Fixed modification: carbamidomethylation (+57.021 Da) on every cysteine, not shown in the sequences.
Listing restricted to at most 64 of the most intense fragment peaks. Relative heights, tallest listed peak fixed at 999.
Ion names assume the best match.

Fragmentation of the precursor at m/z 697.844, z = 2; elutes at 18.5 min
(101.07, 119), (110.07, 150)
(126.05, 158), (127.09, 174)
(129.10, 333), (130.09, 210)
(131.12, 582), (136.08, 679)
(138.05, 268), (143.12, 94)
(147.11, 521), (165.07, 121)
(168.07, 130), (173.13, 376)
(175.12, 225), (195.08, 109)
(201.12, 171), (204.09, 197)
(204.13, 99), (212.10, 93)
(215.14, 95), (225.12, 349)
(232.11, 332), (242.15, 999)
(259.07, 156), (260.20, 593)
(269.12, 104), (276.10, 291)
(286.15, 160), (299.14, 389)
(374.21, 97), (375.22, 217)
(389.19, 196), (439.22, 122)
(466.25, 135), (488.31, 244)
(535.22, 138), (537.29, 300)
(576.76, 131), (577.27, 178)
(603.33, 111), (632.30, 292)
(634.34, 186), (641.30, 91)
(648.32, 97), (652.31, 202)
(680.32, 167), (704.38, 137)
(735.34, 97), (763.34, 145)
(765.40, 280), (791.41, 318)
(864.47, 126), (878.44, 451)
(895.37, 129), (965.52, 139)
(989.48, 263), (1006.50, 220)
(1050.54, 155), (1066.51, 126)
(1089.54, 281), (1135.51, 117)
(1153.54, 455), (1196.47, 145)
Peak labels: 101.07 = imm Q | 129.10 = y(1)-H2O | 130.09 = y(1)-NH3 | 147.11 = y(1) | 225.12 = b(2)-NH3 | 242.15 = b(2) | 260.20 = y(2) | 276.10 = int QM[+15.9949] | 375.22 = y(3) | 389.19 = b(3) | 488.31 = y(4) | 603.33 = y(5) | 632.30 = y(11)-H2O 2+ | 641.30 = y(11) 2+ | 704.38 = y(6) | 791.41 = y(7) | 878.44 = y(8) | 989.48 = y(9)-NH3 | 1006.50 = y(9) | 1089.54 = y(10)-CH4SO | 1153.54 = y(10)
Possible sequences:
#1 IQM[+15.9949]QSSTDLDLK: high, 99%
Mods: oxidation on M3; Formula: C57H99N15O23S; Explained intensity: 45%; Precursor neutral mass: 1393.673 Da; Peptide ends: one end was not made by the enzyme

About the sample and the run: Species of origin: Arabidopsis thaliana. The sample was digested using trypsin. Instrument: LTQ, HCD.